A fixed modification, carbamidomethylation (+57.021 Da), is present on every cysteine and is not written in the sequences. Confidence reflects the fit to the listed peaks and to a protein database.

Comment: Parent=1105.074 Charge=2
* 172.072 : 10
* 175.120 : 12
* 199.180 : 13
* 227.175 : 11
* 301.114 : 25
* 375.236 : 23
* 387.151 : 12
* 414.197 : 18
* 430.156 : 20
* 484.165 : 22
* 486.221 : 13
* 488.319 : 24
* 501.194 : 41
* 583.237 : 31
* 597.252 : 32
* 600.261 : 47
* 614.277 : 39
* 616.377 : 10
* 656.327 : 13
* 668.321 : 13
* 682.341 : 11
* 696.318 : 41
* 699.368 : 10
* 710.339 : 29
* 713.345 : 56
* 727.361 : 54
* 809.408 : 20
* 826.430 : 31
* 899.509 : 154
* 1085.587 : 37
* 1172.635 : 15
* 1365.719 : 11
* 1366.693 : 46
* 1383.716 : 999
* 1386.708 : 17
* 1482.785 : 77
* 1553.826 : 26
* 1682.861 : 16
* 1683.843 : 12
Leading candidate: IINGEEAVPNSWPWQLSLR (prob. 99%)
Modified residues: none | Formula: C101H153N27O29 | Cleavages seen: 11 of 18 | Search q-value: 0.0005 | Protein: Peptidase S1 domain-containing protein (NEMVEDRAFT_v1g199428, A7RMT5) | Organism: Nematostella vectensis | Neutral mass: 2208.133 Da | Residues whose order the peaks leave open: N3-E5, P9-S11, P13-W14, S17-L18
Fragment annotation: internal-NG (172.072), y1 (175.120), a2 (199.180), b2 (227.175), internal-NGE (301.114), y3 (375.236), internal-GEEA (387.151), internal-INGE (414.197), internal-NGEE (430.156), y4 (488.319), y5 (616.377), b6 (656.327), a7 (699.368), b7-NH3 (710.339), b7 (727.361), b8-NH3 (809.408), b8 (826.430), y7 (899.509), y8 (1085.587), y11-NH3 (1366.693), y11 (1383.716), y12 (1482.785), y13 (1553.826), y14 (1682.861)

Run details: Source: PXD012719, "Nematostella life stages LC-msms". The sample comes from Nematostella vectensis. The digesting enzyme was trypsin. Instrument = Q Exactive. Fragment peaks have been charge-reduced to 1+ wherever their charge could be determined.